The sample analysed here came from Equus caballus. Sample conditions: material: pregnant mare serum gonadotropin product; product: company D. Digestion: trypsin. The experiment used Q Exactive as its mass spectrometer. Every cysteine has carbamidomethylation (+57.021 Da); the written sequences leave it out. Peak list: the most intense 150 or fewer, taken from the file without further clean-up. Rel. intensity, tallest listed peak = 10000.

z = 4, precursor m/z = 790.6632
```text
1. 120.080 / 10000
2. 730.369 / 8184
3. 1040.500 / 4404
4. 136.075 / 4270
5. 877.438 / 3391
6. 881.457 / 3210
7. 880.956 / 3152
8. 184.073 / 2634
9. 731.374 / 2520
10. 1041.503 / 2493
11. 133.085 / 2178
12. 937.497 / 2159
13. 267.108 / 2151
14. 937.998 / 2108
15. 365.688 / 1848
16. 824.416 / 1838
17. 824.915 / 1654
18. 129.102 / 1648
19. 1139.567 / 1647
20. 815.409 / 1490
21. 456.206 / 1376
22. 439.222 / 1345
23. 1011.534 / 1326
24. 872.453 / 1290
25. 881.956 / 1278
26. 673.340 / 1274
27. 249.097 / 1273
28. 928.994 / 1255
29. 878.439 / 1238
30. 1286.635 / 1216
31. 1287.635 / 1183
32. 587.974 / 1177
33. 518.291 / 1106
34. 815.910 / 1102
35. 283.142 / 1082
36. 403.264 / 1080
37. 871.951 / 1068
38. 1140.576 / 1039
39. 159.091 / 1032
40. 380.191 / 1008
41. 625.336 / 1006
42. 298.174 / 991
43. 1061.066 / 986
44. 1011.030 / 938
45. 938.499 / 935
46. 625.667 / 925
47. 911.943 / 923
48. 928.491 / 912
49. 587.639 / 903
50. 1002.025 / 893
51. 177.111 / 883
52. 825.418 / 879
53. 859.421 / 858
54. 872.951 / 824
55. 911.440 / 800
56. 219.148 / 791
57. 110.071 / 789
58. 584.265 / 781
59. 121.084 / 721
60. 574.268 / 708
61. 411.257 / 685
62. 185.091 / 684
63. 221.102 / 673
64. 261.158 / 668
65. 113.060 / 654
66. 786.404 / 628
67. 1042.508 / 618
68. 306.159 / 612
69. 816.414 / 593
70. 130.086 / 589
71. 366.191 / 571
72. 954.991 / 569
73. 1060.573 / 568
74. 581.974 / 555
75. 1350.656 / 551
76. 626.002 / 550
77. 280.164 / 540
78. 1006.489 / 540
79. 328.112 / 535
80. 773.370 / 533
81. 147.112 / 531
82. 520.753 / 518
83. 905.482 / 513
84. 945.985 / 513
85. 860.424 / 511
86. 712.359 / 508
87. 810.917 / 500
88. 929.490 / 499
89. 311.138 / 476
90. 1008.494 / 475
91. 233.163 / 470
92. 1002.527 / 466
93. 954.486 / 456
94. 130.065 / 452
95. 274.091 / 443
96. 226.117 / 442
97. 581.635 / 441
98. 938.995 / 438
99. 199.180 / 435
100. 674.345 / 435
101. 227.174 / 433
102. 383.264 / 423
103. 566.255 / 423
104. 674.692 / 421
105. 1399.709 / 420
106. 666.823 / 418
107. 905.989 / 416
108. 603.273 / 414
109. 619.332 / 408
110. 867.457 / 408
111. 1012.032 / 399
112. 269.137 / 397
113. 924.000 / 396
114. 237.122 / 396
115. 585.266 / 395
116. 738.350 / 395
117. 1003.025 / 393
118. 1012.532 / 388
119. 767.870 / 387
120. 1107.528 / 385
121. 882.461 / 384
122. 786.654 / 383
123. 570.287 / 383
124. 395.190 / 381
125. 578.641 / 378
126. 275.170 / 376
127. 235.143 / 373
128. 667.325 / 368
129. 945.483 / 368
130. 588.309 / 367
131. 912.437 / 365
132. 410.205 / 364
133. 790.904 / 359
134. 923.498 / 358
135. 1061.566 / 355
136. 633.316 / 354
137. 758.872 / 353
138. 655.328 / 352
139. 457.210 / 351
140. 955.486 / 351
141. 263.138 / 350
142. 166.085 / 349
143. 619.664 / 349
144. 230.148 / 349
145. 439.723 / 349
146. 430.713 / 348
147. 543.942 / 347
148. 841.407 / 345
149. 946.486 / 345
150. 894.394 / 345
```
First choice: EHIGHVWFTKDPSIILFVYFPDDKQK [0.99]
Modified residues: none; Formula: C152H219N35O39; Precursor mass error: +0.2 ppm; Intensity explained: 84%; Bonds covered: 21 of 25; From protein: Lipocalin/cytosolic fatty-acid binding domain-containing protein (LOC100050100, A0A9L0RPN5); Protein's organism: Equus caballus; Residues the ladder does not order: E1-H2, G4-H5, K10-D11, P12-S13
Identified fragments: [(120.080, "imm(F)"), (730.369, "y6"), (1040.500, "y8"), (136.075, "imm(Y)"), (877.438, "y7"), (881.457, "b15++ isotope"), (880.956, "b15++"), (731.374, "y6 isotope"), (1041.503, "y8 isotope"), (937.497, "b16++"), (267.108, "b2"), (937.998, "b16++ isotope"), (365.688, "y6++"), (824.416, "b14++"), (824.915, "b14++ isotope"), (129.102, "y1-H2O"), (1139.567, "y9"), (815.409, "b14-H2O++"), (456.206, "PDDK internal"), (439.222, "y7++"), (1011.534, "b17++ isotope"), (872.453, "b15-H2O++ isotope"), (881.956, "b15++ 2nd isotope"), (673.340, "b6"), (249.097, "b2-H2O"), (928.994, "b16-H2O++ isotope"), (878.439, "y7 isotope"), (1286.635, "y10"), (1287.635, "y10 isotope"), (587.974, "b15+++ isotope"), (518.291, "y4"), (815.910, "b14-H2O++ isotope"), (283.142, "YF-CO internal"), (403.264, "y3"), (871.951, "b15-H2O++"), (1140.576, "y9 isotope"), (159.091, "imm(W)"), (380.191, "b3"), (625.336, "b16+++"), (298.174, "PSI internal"), (1061.066, "b18++ isotope"), (1011.030, "b17++"), (938.499, "b16++ 2nd isotope"), (625.667, "b16+++ isotope"), (928.491, "b16-H2O++"), (587.639, "b15+++"), (1002.025, "b17-H2O++"), (825.418, "b14++ 2nd isotope"), (859.421, "b7"), (872.951, "b15-H2O++ 2nd isotope"), (110.071, "imm(H)"), (584.265, "PDDKQ internal"), (121.084, "imm(F) isotope"), (574.268, "b5"), (411.257, "PSII internal"), (185.091, "PS internal"), (261.158, "LF internal"), (786.404, "precursor-NH3++++"), (1042.508, "y8 2nd isotope"), (816.414, "b14-H2O++ 2nd isotope"), (130.086, "y1-NH3"), (366.191, "y6++ isotope"), (954.991, "y16-NH3++ isotope"), (1060.573, "b18++"), (1350.656, "b11"), (626.002, "b16+++ 2nd isotope"), (280.164, "PSI-H2O internal"), (1006.489, "b8"), (328.112, "PDD internal"), (147.112, "y1"), (520.753, "y8++"), (905.482, "y15++"), (860.424, "b7 isotope"), (712.359, "y6-H2O"), (929.490, "b16-H2O++ 2nd isotope"), (311.138, "YF internal"), (233.163, "LF-CO internal"), (1002.527, "b17-H2O++ isotope"), (954.486, "y16-NH3++"), (938.995, "b16++ 3rd isotope"), (199.180, "II-CO internal"), (674.345, "b6 isotope"), (227.174, "II internal"), (1399.709, "y11"), (666.823, "b11-H2O++"), (905.989, "y15++ isotope"), (1012.032, "b17++ 2nd isotope"), (585.266, "PDDKQ internal isotope"), (1003.025, "b17-H2O++ 2nd isotope"), (1012.532, "b17++ 3rd isotope"), (767.870, "b13++"), (1107.528, "b9"), (882.461, "b15++ 3rd isotope"), (786.654, "precursor-NH3++++ isotope"), (570.287, "y9++"), (275.170, "y2"), (235.143, "VY-CO internal"), (667.325, "b11-H2O++ isotope"), (588.309, "b15+++ 2nd isotope"), (410.205, "FVY internal"), (1061.566, "b18++ 2nd isotope"), (633.316, "y5"), (758.872, "b13-H2O++"), (655.328, "b6-H2O"), (457.210, "PDDK internal isotope"), (955.486, "y16-NH3++ 2nd isotope"), (263.138, "VY internal"), (230.148, "TK internal"), (439.723, "y7++ isotope"), (430.713, "y7-NH3++"), (841.407, "b7-H2O")]